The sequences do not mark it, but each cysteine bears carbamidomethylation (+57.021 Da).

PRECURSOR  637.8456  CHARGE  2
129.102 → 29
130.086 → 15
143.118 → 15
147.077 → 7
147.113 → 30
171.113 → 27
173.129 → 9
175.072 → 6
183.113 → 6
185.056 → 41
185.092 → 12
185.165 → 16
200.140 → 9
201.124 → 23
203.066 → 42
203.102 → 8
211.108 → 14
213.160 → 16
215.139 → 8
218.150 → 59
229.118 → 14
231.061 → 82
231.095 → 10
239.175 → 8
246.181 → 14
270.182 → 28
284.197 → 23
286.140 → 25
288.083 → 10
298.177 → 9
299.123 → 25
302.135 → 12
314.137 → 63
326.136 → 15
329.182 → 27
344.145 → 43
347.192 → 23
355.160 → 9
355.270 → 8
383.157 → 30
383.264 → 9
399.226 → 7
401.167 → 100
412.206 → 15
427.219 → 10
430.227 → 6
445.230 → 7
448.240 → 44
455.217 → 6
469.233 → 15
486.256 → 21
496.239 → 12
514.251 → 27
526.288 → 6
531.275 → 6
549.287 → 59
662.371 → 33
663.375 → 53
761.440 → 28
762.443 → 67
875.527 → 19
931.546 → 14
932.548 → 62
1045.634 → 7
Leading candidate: DDLGLVLTTEAK, probability 0.99
Error: +0.1 ppm; Explained intensity: 67%; Bonds covered: 10 of 11; Measured neutral mass: 1273.677 Da; Residues the ladder does not order: none
Assigned peaks:
129.102 → 29 (y1-H2O)
130.086 → 15 (y1-NH3)
143.118 → 15 (LG-CO internal)
147.077 → 7 (unassigned)
147.113 → 30 (y1)
171.113 → 27 (LG internal)
173.129 → 9 (unassigned)
175.072 → 6 (unassigned)
183.113 → 6 (unassigned)
185.056 → 41 (unassigned)
185.092 → 12 (TT-H2O internal)
185.165 → 16 (LV-CO internal)
200.140 → 9 (y2-H2O)
201.124 → 23 (y2-NH3)
203.066 → 42 (a2)
203.102 → 8 (TT internal)
211.108 → 14 (unassigned)
213.160 → 16 (LV internal)
215.139 → 8 (LT internal)
218.150 → 59 (y2)
229.118 → 14 (DL internal)
231.061 → 82 (b2)
231.095 → 10 (unassigned)
239.175 → 8 (unassigned)
246.181 → 14 (unassigned)
270.182 → 28 (GLV internal)
284.197 → 23 (LGL internal)
286.140 → 25 (DLG internal)
288.083 → 10 (unassigned)
298.177 → 9 (unassigned)
299.123 → 25 (unassigned)
302.135 → 12 (TEA internal)
314.137 → 63 (unassigned)
326.136 → 15 (b3-H2O)
329.182 → 27 (y3-H2O)
344.145 → 43 (b3)
347.192 → 23 (y3)
355.160 → 9 (unassigned)
355.270 → 8 (unassigned)
383.157 → 30 (b4-H2O)
383.264 → 9 (LGLV internal)
399.226 → 7 (DLGL internal)
401.167 → 100 (b4)
412.206 → 15 (unassigned)
427.219 → 10 (unassigned)
430.227 → 6 (y4-H2O)
445.230 → 7 (LTTE internal)
448.240 → 44 (y4)
455.217 → 6 (unassigned)
469.233 → 15 (unassigned)
486.256 → 21 (a5)
496.239 → 12 (b5-H2O)
514.251 → 27 (b5)
526.288 → 6 (unassigned)
531.275 → 6 (y5-H2O)
549.287 → 59 (y5)
662.371 → 33 (y6)
663.375 → 53 (unassigned)
761.440 → 28 (y7)
762.443 → 67 (unassigned)
875.527 → 19 (unassigned)
931.546 → 14 (y9)
932.548 → 62 (unassigned)
1045.634 → 7 (unassigned)

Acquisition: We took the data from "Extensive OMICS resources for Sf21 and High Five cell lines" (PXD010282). Species listed for the study: Spodoptera frugiperda and Trichoplusia ni. The sample: strain: Sf21; material: cells; extract: tryptic peptides, high pH reversed-phase prefractionated; method: MaxQuant Andromeda peak list, HCD FTMS. The protein sample was treated with trypsin for digestion. Fragment m/z values are singly charged equivalents where a charge could be assigned, and as recorded otherwise.